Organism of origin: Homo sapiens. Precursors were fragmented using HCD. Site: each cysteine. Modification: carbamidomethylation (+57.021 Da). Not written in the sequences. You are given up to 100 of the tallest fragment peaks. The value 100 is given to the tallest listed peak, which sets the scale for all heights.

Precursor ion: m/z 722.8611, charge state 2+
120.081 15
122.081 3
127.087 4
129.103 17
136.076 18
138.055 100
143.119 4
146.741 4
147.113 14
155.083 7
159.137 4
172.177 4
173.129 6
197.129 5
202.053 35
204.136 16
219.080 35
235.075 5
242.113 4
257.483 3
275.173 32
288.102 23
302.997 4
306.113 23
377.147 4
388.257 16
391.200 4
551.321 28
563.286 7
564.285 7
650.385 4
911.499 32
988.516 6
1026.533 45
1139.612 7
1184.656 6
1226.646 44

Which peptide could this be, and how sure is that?
AM(+15.99)SLDGGFVYIAGK
Probability: 99%

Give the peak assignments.
y1+ = 147.11 | y2+ = 204.14 | y3+ = 275.17 | y4+ = 388.26 | y5+ = 551.32 | y6+ = 650.39 | y9+ = 911.50 | y10+ = 1026.53 | y11+ = 1139.61 | y12+ = 1226.65 | b2+ = 219.08 | b3+ = 306.11 | y1-H2O+ = 129.10 | b2-CH4SO+ = 155.08 | b3-CH4SO+ = 242.11 | b3-H2O+ = 288.10 | internal M(+15.99)S = 235.08 | internal DGGF = 377.15 | imm. F = 120.08 | imm. Y = 136.08

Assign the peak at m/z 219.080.
The ion b2+ accounts for m/z 219.080: the first 2 residues (AM), charge 1+.

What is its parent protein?
Serotransferrin (TF, P02787), residues 407 to 420.

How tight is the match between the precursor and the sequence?
The theoretical value, m/z 722.8607, yields a relative error of +0.6 ppm.